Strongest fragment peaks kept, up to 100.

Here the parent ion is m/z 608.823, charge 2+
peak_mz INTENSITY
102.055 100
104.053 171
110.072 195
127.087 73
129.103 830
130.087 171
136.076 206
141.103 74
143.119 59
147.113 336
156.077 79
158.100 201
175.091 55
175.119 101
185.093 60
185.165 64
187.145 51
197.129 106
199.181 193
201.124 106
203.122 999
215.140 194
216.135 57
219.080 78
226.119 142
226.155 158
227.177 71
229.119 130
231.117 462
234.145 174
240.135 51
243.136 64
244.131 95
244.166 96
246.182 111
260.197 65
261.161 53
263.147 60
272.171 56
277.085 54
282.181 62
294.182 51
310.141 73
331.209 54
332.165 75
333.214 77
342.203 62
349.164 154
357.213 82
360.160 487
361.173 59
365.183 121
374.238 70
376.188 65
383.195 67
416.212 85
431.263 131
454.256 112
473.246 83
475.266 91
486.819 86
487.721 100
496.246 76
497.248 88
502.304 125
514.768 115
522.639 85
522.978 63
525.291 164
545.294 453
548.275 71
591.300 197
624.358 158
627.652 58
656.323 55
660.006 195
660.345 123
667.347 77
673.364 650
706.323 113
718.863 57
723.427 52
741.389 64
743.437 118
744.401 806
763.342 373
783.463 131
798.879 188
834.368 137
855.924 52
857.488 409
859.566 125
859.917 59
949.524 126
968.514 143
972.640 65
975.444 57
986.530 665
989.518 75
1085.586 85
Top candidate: MVELAGNAGQVK
Match probability: 0.99
Also possible: none found
Modified residues: none | Cleavages seen: 10 of 11 | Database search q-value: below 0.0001 | Precursor neutral mass: 1215.631 Da
Labelled peaks:
| m/z | ion |
|---|---|
| 147.113 | y1 |
| 246.182 | y2 |
| 374.238 | y3 |
| 431.263 | y4 |
| 502.304 | y5 |
| 673.364 | y7 |
| 744.401 | y8 |
| 857.488 | y9 |
| 986.530 | y10 |
| 1085.586 | y11 |
| 231.117 | b2 |
| 360.160 | b3 |
| 473.246 | b4 |
| 129.103 | y1-H2O |
| 130.087 | y1-NH3 |
| 357.213 | y3-NH3 |
| 968.514 | y10-H2O |
| 203.122 | a2 |
| 332.165 | a3 |
| 342.203 | int(VEL) |
| 102.055 | imm E |
| 104.053 | imm M |

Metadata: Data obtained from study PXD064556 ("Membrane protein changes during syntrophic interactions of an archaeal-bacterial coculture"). Species in the dataset: Nitratidesulfovibrio vulgaris str. Hildenborough and Methanococcus maripaludis S2. Conditions of this sample: treatment: monoculture; material: whole cells; medium: CCMA medium, anaerobic, 37 °C; time: stationary phase. Proteolysis was carried out with trypsin. Setup: Orbitrap Exploris 480, HCD.